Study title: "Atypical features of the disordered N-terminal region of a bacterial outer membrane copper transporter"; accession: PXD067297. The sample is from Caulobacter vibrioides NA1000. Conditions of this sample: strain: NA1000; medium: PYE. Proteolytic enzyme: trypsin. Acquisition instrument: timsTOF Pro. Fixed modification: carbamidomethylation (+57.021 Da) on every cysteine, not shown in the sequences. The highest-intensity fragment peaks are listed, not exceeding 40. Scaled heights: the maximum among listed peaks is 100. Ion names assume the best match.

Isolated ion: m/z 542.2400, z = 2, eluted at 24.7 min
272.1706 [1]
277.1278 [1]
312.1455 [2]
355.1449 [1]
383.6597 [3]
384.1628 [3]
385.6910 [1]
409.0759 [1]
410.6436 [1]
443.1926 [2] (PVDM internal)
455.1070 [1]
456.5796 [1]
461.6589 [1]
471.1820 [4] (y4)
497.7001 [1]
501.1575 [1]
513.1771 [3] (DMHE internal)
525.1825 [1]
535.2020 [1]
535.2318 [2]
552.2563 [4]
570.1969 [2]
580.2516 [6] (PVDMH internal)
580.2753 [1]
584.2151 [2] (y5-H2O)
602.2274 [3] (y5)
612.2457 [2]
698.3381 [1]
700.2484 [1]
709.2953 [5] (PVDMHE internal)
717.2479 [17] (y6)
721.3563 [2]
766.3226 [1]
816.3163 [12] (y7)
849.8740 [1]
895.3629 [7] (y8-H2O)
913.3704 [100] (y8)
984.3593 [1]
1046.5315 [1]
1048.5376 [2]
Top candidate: GIPVDMHEGE (99%)
Modifications: none
Chemical formula: C45H70N12O17S
Mass error: -4.4 ppm
Intensity explained: 78%
Backbone bonds with an ion: 5 of 9
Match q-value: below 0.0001
Protein: DNA gyrase subunit B (gyrB, B8GXQ0)
Residues: 82-91
Organism: Caulobacter vibrioides
Observed mass: 1082.465 Da